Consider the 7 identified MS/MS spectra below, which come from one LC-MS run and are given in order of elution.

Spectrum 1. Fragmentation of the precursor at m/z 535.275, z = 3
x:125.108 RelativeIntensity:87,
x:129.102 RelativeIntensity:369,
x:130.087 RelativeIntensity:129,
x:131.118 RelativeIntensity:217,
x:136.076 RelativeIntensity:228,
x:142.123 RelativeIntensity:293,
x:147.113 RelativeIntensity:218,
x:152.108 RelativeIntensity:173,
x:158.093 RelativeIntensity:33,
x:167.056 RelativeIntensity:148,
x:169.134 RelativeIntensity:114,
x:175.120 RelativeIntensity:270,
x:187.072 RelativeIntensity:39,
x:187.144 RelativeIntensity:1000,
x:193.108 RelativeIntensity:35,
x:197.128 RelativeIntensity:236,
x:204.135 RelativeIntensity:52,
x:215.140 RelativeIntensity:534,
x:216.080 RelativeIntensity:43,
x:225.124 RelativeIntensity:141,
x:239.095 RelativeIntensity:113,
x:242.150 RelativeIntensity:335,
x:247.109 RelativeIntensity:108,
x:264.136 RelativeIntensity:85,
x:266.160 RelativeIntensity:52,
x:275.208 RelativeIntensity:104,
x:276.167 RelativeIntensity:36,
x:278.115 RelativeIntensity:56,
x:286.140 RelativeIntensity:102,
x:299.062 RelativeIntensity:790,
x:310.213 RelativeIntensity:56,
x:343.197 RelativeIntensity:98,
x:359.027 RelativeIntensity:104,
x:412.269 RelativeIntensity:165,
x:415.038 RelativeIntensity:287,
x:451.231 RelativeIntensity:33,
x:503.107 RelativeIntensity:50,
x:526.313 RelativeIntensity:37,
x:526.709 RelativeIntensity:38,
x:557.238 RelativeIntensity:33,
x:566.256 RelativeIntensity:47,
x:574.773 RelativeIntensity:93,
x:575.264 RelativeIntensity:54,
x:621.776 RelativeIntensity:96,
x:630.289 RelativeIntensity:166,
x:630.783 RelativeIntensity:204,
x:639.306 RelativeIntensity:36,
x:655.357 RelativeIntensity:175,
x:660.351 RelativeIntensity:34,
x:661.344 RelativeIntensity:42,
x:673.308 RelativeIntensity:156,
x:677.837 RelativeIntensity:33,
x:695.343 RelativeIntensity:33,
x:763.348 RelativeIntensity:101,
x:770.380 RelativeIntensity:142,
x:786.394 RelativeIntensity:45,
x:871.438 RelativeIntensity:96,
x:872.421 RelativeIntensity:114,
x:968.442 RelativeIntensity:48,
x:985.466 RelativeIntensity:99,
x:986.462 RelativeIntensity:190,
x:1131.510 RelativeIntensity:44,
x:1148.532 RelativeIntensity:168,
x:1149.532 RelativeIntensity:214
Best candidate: LTLQYNTDENHKK [very high, 99%]
Bonds covered: 10 of 12
Marked peaks:
y1-H2O 129.10
y1-NH3 130.09
imm Y 136.08
y1 147.11
a2 187.14
b2-H2O 197.13
b2 215.14
internal LQ 242.15
internal HK 266.16
y2 275.21
internal YN 278.12
b3-H2O 310.21
internal TLQ 343.20
y3 412.27
y4 526.31
y9-NH3++ 566.26
y9++ 574.77
y10-NH3++ 630.29
y5 655.36
y11++ 695.34
y6 770.38
y7 871.44
y8-NH3 968.44
y8 985.47
y9-NH3 1131.51
y9 1148.53
y9 13C 1149.53

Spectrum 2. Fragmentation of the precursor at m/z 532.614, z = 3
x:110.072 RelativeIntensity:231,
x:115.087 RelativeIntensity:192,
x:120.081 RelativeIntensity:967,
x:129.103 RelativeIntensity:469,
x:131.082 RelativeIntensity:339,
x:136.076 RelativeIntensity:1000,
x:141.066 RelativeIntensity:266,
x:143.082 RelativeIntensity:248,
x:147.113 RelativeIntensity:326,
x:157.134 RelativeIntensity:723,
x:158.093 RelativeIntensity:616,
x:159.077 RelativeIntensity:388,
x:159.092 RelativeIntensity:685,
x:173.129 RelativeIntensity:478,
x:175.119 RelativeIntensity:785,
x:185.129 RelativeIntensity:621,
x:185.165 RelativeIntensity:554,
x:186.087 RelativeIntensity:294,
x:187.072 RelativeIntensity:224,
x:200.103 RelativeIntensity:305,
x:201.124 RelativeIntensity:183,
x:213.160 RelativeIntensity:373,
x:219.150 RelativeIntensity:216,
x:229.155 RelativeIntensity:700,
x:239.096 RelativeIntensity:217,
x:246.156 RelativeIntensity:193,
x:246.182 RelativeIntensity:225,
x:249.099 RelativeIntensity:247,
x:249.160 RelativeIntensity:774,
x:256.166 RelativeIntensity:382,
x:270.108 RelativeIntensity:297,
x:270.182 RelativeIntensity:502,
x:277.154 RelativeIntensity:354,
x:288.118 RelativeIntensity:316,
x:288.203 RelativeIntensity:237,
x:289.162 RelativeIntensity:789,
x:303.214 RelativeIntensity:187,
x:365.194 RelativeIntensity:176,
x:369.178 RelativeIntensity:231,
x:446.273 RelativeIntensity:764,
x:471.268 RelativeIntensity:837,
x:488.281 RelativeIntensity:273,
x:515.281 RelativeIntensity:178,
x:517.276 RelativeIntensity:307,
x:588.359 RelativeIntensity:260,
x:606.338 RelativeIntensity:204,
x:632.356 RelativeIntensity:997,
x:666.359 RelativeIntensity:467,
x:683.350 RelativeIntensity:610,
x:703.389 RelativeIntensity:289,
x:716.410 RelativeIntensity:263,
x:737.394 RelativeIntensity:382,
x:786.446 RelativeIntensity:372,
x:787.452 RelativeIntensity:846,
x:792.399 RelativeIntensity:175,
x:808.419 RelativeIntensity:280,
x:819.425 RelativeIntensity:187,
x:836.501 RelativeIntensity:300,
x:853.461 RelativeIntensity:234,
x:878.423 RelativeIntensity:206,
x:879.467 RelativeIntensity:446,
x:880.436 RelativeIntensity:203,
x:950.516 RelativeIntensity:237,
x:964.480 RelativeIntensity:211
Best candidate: QHVVAAGETAWSIAR [very high, 99%]
Bonds covered: 8 of 14 | Protein: Peptidase M23B (Pden_2729, A1B5L9)
Marked peaks:
imm H 110.07
y1-NH3 158.09
imm W 159.09
y1 175.12
internal AAG 200.10
y2 246.16
b2-NH3 249.10
internal GET-H2O 270.11
internal VVA 270.18
internal GET 288.12
b3 365.19
y4 446.27
b6 606.34
y5 632.36
y6 703.39
b8 792.40
b10 964.48

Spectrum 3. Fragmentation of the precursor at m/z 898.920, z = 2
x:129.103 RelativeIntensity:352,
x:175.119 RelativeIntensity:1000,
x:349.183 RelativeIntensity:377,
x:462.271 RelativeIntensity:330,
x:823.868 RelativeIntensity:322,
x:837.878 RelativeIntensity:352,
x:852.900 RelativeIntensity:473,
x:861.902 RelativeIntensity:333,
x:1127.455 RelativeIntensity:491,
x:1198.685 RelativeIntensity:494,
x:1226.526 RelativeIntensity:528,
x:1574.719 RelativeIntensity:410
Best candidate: ESQIIVAGDNFGC[Carbamidomethyl]GSSR [high, 90%]
Bonds covered: 4 of 16 | Protein: 3-isopropylmalate dehydratase small subunit (leuD, A1B515)
Marked peaks:
y1 175.12
y3 349.18
y11 1127.46
y12 1226.53

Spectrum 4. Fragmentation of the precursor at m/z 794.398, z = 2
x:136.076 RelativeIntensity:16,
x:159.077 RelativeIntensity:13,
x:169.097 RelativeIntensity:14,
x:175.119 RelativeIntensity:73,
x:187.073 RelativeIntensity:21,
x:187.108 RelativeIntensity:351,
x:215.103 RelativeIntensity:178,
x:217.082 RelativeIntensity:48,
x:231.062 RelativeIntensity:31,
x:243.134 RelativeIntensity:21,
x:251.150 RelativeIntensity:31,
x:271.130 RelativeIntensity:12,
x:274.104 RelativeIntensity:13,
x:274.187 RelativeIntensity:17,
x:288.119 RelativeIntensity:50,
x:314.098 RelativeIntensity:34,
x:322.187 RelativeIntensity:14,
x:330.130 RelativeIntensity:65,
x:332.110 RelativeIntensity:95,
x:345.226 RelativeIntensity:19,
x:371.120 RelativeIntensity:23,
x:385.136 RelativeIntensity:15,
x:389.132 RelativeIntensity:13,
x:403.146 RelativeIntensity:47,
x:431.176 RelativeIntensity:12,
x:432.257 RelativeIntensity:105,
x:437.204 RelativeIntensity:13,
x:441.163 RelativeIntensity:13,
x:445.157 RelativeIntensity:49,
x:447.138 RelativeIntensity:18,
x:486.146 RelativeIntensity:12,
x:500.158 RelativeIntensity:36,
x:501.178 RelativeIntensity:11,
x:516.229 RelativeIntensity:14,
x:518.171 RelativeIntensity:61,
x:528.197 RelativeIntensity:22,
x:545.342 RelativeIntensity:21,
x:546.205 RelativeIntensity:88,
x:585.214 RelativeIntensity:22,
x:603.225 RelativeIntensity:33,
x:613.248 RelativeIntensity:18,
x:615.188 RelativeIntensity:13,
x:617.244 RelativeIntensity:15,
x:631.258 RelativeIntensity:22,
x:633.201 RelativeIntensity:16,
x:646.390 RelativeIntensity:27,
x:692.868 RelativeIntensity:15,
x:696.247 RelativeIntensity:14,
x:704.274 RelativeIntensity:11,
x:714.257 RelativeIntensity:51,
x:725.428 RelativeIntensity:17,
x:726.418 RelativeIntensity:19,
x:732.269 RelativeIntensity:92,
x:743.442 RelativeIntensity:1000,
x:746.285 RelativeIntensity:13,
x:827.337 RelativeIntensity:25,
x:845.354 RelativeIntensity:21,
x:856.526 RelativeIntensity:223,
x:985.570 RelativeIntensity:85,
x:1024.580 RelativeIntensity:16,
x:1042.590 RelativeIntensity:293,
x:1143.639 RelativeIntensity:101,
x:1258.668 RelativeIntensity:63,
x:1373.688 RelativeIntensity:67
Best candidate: DVDDTGEIPTISAVR [very high, 99%]
Bonds covered: 13 of 14 | Protein: Glutamate synthase (NADPH) small subunit (Pden_0490, A1AZA8)
Marked peaks:
internal TG 159.08
y1 175.12
internal GE 187.07
a2 187.11
b2 215.10
internal DT 217.08
internal DD 231.06
internal EI 243.13
internal DTG 274.10
y2 274.19
internal TGE 288.12
internal DDT-H2O 314.10
b3 330.13
internal DDT 332.11
y3 345.23
internal DDTG 389.13
internal DTGE 403.15
internal VDDT 431.18
y4 432.26
b4 445.16
b5-H2O 528.20
y5 545.34
b5 546.21
b6-H2O 585.21
b6 603.23
y6 646.39
a7 704.27
b7-H2O 714.26
y7-H2O 725.43
y7-NH3 726.42
b7 732.27
y7 743.44
b8-H2O 827.34
b8 845.35
y8 856.53
y9 985.57
y10-H2O 1024.58
y10 1042.59
y11 1143.64
y12 1258.67
y13 1373.69

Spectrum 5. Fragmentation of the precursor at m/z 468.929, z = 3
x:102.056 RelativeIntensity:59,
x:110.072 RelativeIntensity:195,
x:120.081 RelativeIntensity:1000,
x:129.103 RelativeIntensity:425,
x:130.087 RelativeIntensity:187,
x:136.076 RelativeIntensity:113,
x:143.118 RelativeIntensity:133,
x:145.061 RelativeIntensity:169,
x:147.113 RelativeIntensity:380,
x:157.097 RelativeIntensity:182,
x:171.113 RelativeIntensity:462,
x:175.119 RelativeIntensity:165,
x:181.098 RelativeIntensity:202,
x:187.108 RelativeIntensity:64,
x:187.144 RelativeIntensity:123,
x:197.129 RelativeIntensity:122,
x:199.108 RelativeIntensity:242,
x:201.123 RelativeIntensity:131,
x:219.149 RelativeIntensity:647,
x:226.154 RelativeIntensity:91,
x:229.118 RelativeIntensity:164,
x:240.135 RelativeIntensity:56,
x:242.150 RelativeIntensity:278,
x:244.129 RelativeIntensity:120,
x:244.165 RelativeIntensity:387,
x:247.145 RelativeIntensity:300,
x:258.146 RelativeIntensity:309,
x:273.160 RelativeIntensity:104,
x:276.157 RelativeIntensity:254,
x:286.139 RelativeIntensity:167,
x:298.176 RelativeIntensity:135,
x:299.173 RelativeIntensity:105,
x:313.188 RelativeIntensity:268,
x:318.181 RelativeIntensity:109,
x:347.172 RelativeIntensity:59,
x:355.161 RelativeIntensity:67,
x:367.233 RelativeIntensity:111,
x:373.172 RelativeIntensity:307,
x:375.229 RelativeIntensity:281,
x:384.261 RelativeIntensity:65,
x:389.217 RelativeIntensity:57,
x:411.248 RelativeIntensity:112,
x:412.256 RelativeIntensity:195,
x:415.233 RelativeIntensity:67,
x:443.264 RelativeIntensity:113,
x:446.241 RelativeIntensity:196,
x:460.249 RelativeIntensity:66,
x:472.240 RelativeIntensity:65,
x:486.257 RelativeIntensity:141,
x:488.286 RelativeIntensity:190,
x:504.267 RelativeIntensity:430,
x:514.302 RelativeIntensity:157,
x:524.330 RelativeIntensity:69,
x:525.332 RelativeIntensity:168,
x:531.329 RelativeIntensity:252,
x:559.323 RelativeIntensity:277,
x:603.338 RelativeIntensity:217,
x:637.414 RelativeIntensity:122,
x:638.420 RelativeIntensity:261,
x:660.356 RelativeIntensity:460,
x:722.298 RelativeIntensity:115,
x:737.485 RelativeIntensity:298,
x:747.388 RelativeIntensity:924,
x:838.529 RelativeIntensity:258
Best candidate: FVLGAAVSGVEVEK [very high, 99%]
Bonds covered: 10 of 13 | Protein: Dihydrolipoyl dehydrogenase (Pden_0551, A1AZG9)
Marked peaks:
imm E 102.06
imm F 120.08
y1-H2O 129.10
y1-NH3 130.09
internal LG-CO 143.12
internal SG 145.06
y1 147.11
internal GV 157.10
internal LG 171.11
internal VS 187.11
internal VE-CO 201.12
a2 219.15
internal VE 229.12
internal LGA 242.15
internal VSG 244.13
b2 247.15
y2-H2O 258.15
y2 276.16
internal GVE 286.14
internal GAAV 299.17
internal LGAA 313.19
internal SGVE 373.17
y3 375.23
y4-H2O 486.26
b5 488.29
y4 504.27
a6 531.33
b6 559.32
y5 603.34
y6 660.36
y7 747.39

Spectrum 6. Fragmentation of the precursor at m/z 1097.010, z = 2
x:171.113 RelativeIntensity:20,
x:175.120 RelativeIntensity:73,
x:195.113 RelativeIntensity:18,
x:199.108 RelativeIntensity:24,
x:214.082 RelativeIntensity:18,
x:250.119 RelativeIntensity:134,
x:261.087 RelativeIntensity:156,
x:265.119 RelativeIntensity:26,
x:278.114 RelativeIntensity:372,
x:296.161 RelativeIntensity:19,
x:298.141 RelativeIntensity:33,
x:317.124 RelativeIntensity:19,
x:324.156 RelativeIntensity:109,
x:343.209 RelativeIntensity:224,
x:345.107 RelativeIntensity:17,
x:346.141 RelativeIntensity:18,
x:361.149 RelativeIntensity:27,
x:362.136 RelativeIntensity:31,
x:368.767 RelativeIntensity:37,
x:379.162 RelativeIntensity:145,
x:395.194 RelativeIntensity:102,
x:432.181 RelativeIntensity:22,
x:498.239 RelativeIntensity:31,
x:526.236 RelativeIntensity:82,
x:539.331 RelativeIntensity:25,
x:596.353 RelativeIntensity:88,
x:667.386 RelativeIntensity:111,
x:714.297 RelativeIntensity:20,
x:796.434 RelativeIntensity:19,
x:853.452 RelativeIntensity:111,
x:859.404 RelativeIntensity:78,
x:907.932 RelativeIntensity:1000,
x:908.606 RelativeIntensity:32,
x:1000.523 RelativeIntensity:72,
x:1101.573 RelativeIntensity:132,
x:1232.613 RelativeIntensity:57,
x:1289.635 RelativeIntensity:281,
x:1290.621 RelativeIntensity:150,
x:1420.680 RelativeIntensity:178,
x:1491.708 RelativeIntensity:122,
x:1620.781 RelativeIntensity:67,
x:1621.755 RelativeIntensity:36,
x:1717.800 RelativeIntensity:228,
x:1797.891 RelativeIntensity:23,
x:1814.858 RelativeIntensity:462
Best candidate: NYTPPEAMGMTFGEAGPVPAR [very high, 99%]
Bonds covered: 16 of 20 | Protein: Carbohydrate ABC transporter substrate-binding protein, CUT1 family (Pden_4387, A1BAA7)
Marked peaks:
internal TP-CO 171.11
y1 175.12
internal PP 195.11
internal TP 199.11
a2 250.12
b2-NH3 261.09
internal YT 265.12
b2 278.11
internal TPP 296.16
internal PEA 298.14
internal PPE 324.16
y3 343.21
b3-H2O 361.15
b3-NH3 362.14
b3 379.16
internal PPEA 395.19
internal PPEAM 526.24
y5 539.33
y6 596.35
y7 667.39
y8 796.43
y9 853.45
y17++ 859.40
y18++ 907.93
y10 1000.52
y11 1101.57
y12 1232.61
y13 1289.64
y14 1420.68
y15 1491.71
y17 1717.80
y18 1814.86

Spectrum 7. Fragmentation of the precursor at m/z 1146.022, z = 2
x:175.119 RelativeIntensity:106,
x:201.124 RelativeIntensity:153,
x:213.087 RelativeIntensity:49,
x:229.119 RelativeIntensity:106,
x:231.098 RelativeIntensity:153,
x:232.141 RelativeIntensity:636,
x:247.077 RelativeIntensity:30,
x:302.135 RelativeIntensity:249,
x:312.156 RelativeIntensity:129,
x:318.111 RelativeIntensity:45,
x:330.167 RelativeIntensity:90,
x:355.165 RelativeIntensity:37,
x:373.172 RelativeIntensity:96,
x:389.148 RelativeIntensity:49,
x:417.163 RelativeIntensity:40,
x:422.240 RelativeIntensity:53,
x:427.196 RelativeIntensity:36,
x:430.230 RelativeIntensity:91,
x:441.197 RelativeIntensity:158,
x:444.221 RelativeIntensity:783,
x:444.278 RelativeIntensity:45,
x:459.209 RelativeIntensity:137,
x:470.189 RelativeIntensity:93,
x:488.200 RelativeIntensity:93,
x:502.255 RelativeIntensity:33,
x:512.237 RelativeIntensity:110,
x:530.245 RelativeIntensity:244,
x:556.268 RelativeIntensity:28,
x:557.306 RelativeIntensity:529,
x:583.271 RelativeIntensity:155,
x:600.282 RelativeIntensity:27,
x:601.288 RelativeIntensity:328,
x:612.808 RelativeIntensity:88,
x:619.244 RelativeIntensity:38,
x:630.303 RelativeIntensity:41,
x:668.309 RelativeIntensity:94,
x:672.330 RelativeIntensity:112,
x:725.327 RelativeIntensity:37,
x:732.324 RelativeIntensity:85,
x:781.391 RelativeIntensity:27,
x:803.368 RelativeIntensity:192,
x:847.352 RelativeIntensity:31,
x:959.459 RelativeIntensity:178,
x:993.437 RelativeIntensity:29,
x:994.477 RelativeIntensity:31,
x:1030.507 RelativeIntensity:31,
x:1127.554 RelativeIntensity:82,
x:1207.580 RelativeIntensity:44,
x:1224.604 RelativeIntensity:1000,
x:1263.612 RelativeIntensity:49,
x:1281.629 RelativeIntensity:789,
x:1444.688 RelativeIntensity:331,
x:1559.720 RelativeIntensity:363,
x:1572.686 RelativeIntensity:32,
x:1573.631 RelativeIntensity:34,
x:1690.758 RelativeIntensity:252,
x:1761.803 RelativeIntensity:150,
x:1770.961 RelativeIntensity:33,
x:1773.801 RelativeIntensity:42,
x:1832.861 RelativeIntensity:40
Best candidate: DITEAAMDYGPPAGVMDLPDGR [very high, 99%]
Bonds covered: 18 of 21 | Protein: Lipoprotein (Pden_4092, A1B9G4)
Marked peaks:
y1 175.12
a2 201.12
internal PD 213.09
b2 229.12
internal TE 231.10
y2 232.14
internal MD 247.08
internal TEA 302.14
b3-H2O 312.16
internal AMD 318.11
b3 330.17
internal TEAA 373.17
internal AAMD 389.15
internal PPAGV 422.24
y4-NH3 427.20
b4-H2O 441.20
y4 444.22
b4 459.21
a5 502.26
b5-H2O 512.24
b5 530.25
y5 557.31
b6-H2O 583.27
b6 601.29
y12++ 612.81
y6 672.33
b7 732.32
y7 803.37
b8 847.35
y9 959.46
y10 1030.51
y11 1127.55
y12-NH3 1207.58
y12 1224.60
y13-H2O 1263.61
y13 1281.63
y14 1444.69
y15 1559.72
y16 1690.76
y17 1761.80

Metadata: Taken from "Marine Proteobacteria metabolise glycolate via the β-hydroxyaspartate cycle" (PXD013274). Source organism: Paracoccus denitrificans PD1222. The study asks how marine Proteobacteria assimilate glyoxylate derived from glycolate, and proposes the β-hydroxyaspartate cycle. The proteome of Paracoccus denitrificans grown on glycolate was compared with growth on succinate, with four replicate cultures per carbon source. The sample: strain: PD1222; material: cells; time: mid-exponential phase; extract: SDS lysate, tryptic peptides (SP3). Protease for the digest: trypsin. For these measurements the instrument was Q Exactive.